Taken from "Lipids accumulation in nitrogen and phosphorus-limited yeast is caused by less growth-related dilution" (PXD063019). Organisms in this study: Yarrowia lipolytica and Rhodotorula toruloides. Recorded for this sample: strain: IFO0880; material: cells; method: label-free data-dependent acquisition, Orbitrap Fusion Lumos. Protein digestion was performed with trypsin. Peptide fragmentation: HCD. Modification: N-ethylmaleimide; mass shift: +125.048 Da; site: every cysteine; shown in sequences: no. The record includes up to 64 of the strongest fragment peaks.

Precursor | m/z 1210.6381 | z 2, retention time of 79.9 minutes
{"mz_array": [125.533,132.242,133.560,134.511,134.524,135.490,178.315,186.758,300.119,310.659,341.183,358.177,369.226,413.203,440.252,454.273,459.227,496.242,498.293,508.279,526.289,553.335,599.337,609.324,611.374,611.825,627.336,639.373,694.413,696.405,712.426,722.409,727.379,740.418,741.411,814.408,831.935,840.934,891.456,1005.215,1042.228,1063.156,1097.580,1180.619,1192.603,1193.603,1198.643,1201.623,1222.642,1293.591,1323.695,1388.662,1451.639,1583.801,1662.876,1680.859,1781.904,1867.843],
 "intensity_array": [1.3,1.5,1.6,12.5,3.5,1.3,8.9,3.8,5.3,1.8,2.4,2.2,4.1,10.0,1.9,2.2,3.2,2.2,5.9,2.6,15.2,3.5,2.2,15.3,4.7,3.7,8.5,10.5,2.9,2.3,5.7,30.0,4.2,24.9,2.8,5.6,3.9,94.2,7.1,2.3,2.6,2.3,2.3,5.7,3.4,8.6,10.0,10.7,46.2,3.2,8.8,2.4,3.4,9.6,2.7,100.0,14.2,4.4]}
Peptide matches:
1) LPSDLLTPPYTPPTLSPSSSPPR (prob. 0.90)
PTMs: none | Molecular formula: C110H174N26O35 | Error: -0.8 ppm | Cleavages seen: 10 of 22 | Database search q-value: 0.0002 | From protein: D-arabinono-1,4-lactone oxidase (AAT19DRAFT_10490, A0A2S9ZYW5) | Residues whose order the peaks leave open: L1-D4, P9-Y10, P12-L15, P17-S20, P21-R23
Peak assignments:
300.119,internal PSD
358.177,internal PPY
369.226,y_3
413.203,b_4
459.227,internal TPPY
498.293,a_5
508.279,b_5-H2O
526.289,b_5
611.374,a_6
611.825,y_12²⁺
627.336,internal PSDLLT
639.373,b_6
712.426,a_7
722.409,b_7-H2O
727.379,y_7
740.418,b_7
814.408,y_8
831.935,y_16-H2O²⁺
840.934,y_16²⁺
891.456,y_17²⁺
1097.580,b_10
1180.619,b_11-H2O
1198.643,b_11
1201.623,p-H2O²⁺
1222.642,y_12
1323.695,y_13
1583.801,y_15
1680.859,y_16
1781.904,y_17